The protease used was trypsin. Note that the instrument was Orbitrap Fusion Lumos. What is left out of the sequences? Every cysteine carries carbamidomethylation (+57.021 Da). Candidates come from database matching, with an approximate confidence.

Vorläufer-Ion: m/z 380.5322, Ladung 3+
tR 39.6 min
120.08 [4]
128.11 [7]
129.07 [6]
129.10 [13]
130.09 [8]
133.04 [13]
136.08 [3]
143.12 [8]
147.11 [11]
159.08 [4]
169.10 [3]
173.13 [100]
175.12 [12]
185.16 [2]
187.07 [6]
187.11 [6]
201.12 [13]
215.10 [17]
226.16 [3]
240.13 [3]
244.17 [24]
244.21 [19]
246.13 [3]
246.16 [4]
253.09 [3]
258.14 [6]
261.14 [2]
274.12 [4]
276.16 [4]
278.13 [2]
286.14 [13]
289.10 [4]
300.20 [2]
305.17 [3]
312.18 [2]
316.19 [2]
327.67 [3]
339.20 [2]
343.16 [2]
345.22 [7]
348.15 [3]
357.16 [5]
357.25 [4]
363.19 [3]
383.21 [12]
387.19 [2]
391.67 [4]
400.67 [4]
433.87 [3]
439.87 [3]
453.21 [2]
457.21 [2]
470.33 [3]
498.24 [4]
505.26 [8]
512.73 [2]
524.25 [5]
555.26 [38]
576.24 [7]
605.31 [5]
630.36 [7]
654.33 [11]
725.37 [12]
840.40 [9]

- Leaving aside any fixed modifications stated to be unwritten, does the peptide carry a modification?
  No, none.

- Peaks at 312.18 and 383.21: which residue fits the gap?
  The spacing comes out at 71.03. That corresponds to alanine (A), residue mass 71.04.

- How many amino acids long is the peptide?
  Its length is 11 residues.

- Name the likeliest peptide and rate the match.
  1. SIVDAVGDAHR [0.99]

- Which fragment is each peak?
  159.08 (int DA-CO) | 173.13 (a2) | 175.12 (y1) | 187.07 (int DA) | 187.11 (int VD-CO) | 201.12 (b2) | 215.10 (int VD) | 278.13 (y5(2+)) | 286.14 (int VDA) | 312.18 (y2) | 327.67 (y6(2+)) | 343.16 (int DAVG) | 363.19 (y7(2+)) | 383.21 (y3) | 498.24 (y4) | 555.26 (y5) | 654.33 (y6) | 725.37 (y7) | 840.40 (y8)

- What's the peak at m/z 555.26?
  Peak at m/z 555.26, assigned y5: the last 5 residues (GDAHR), charge 1+.

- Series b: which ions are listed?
  b2.

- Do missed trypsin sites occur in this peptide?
  None present.

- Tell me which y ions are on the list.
  y1, y2, y3, y4, y5, y6, y7 and y8.